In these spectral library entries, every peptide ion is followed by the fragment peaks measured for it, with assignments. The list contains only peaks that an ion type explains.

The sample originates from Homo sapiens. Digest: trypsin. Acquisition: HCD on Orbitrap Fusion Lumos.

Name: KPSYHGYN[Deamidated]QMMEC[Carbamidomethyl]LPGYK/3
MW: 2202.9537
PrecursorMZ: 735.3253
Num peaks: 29
226.155 55 b2
244.092 106 internal N[Deamidated]Q
290.080 103 internal EC[Carbamidomethyl]
310.176 67 y2
318.144 84 internal PGY
335.669 78 b6++
367.197 101 y3
464.250 999 y4
466.202 115 b8-NH3++
474.714 171 b8++
530.233 74 b9-NH3++
538.743 305 b9++
577.333 91 y5
604.264 96 b10++
613.308 96 b5
669.785 61 b11++
705.301 80 internal PSYHGY
737.365 252 y6
833.394 121 b7
848.397 58 y7-H2O
866.407 417 y7
997.449 409 y8
1038.438 159 y17++
1059.458 55 b9-NH3
1076.479 210 b9
1128.490 318 y9
1207.523 72 b10
1256.547 114 y10
1371.577 85 y11
Confidence: 99%

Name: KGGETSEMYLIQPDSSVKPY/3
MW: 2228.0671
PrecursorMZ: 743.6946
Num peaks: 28
185.092 70 internal PD-CO
213.087 113 internal PD
226.118 95 b3-NH3
242.150 125 internal IQ
249.160 468 internal YL-CO
277.155 424 internal YL
279.134 426 y2
300.119 211 internal PDS
387.151 101 internal PDSS
407.229 260 y3
446.724 251 y8++
486.219 216 internal PDSSV
501.748 112 y9-H2O++
614.315 281 internal PDSSVK
680.360 136 y6
689.311 168 b7
795.388 97 y7
820.350 539 b8
892.439 894 y8
983.412 999 b9
1002.488 93 y9-H2O
1003.476 228 y9-NH3
1020.501 94 y9
1068.503 92 a10
1078.494 77 b10-H2O
1096.497 988 b10
1133.580 75 y10
1337.638 213 b12
Confidence: 99%

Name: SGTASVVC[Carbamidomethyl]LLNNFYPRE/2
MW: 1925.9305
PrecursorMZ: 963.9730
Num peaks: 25
228.098 145 b3-H2O
246.108 100 b3
299.135 141 b4-H2O
384.187 85 y3-NH3
386.167 102 b5-H2O
401.214 633 y3
404.177 62 b5
485.236 188 b6-H2O
503.245 62 b6
564.277 262 y4
584.302 77 b7-H2O
602.315 48 b7
711.346 94 y5
744.340 55 b8-H2O
825.388 183 y6
939.432 453 y7
1052.515 394 y8
1165.599 331 y9
1307.626 55 y10-H2O
1308.605 92 y10-NH3
1325.628 961 y10
1407.668 80 y11-NH3
1424.696 999 y11
1523.764 274 y12
1610.795 290 y13
Confidence: 99%

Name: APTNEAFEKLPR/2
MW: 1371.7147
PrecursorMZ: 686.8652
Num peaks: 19
120.081 397 imm F
141.102 526 a2
169.097 389 b2
175.119 666 y1
252.135 317 b3-H2O
272.172 634 y2
385.257 328 y3
513.232 327 b5
513.353 322 y4
642.396 331 y5
651.348 908 y11++
651.850 951 y11++ isotope
677.862 290 parent-H2O++
678.356 449 parent-NH3++
789.463 770 y6
860.501 944 y7
989.545 479 y8
1103.584 524 y9
1204.636 999 y10
Confidence: 99%